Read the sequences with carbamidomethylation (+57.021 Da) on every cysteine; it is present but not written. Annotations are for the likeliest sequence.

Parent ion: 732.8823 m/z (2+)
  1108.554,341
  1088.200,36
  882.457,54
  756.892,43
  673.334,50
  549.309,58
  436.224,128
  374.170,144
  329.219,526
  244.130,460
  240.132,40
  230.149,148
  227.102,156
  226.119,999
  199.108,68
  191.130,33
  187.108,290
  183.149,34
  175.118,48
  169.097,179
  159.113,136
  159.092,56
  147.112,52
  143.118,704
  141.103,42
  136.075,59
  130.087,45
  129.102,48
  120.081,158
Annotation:
ion	m/z
y1 +K	147.112
y4 +SAM	436.224
y5 +L	549.309
y7 +FW	882.457
y9 +PE	1108.554
b2 +VS	187.108
b3 +G	244.130
y1-H2O	129.102
y1-NH3	130.087
b2-H2O	169.097
b3-H2O	226.119
a2	159.113
int. PE-CO	199.108
int. PE	227.102
int. PEF	374.170
int. PEFWL	673.334
immonium F	120.081
immonium W	159.092
Peptide call: VSGIPEFWLSAMK
Confidence in the match: 0.99
Modifications: none
Chemical formula: C69H105N15O18S
Monoisotopic mass: 1463.7483 Da
Error: +1.2 ppm
Bonds covered: 7 of 12
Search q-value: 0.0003
Source protein: Nucleosome assembly protein (SMACR_04506, A0A8S9A309)
Location: 276-288
Neutral mass: 1463.750 Da

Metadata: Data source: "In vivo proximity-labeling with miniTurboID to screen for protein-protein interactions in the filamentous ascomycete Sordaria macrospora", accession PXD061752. Sample origin: Sordaria macrospora. Proximity labeling (BioID) with a smaller miniTurboID biotin ligase was tested in the filamentous fungus Sordaria macrospora, using the STRIPAK interactor SCI1 as bait. Strains expressing SCI1-TurboID, SCI1-miniTurboID (complementing a sci1 deletion) or free TurboID (control) were grown in three biological replicates, and biotinylated proteins were enriched and identified by label-free LC-MS. The sample: material: mycelium, biotin affinity-enriched proteins; medium: Biomalt maize medium. Proteolysis: trypsin. Measured on Q Exactive HF. Fragment peaks have been charge-reduced to 1+ wherever their charge could be determined.